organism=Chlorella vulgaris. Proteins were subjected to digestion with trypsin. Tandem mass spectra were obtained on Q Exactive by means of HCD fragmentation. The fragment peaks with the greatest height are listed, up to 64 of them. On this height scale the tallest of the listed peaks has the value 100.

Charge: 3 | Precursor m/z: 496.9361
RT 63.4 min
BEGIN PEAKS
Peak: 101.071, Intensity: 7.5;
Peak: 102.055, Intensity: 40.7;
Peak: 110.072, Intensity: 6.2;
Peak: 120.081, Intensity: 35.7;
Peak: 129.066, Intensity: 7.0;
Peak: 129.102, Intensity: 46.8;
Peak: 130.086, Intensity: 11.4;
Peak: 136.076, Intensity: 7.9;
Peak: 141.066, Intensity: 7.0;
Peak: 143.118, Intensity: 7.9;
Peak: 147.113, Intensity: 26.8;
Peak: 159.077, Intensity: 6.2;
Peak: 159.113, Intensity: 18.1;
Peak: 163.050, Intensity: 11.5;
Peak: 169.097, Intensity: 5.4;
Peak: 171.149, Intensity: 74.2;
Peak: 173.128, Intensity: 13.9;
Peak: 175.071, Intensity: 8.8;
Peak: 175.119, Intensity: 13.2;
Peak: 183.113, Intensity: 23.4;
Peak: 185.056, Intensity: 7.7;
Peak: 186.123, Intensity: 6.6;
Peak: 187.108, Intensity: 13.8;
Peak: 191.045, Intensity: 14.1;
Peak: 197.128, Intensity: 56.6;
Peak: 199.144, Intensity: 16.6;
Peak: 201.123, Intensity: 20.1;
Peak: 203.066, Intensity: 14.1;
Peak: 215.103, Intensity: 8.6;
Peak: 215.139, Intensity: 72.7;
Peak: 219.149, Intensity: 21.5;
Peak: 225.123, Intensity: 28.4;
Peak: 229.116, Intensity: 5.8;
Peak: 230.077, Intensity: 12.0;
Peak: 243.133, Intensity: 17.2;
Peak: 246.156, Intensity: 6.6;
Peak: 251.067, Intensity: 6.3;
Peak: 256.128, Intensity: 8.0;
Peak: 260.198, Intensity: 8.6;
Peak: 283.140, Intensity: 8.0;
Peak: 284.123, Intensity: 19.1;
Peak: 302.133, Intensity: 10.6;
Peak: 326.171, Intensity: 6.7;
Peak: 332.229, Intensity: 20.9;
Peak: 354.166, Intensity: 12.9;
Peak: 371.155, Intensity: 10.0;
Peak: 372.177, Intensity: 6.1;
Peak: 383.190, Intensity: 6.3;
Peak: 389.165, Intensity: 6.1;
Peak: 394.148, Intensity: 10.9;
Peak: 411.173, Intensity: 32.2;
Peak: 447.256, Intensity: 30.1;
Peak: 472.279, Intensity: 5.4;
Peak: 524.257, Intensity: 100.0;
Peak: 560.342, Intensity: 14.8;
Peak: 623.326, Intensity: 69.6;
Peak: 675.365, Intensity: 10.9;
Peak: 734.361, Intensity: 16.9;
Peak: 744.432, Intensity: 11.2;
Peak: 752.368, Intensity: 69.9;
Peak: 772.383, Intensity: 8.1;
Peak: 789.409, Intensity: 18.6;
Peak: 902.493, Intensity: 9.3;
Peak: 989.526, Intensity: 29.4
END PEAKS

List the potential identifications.
VVDSVSLNDLDGKK
Match confidence: confident
Alternatives: none found

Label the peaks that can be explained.
129.102 [y1-H2O]; 130.086 [y1-NH3]; 147.113 [y1]; 171.149 [a2]; 199.144 [b2]; 284.123 [internal-VDS-H2O]; 302.133 [internal-VDS]; 332.229 [y3]; 383.190 [b4-H2O]; 389.165 [internal-DSVS]; 447.256 [y4]; 560.342 [y5]; 675.365 [y6]; 772.383 [y7-NH3]; 789.409 [y7]; 902.493 [y8]; 989.526 [y9]

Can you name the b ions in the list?
b2.

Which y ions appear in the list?
y1, y3, y4, y5, y6, y7, y8 and y9.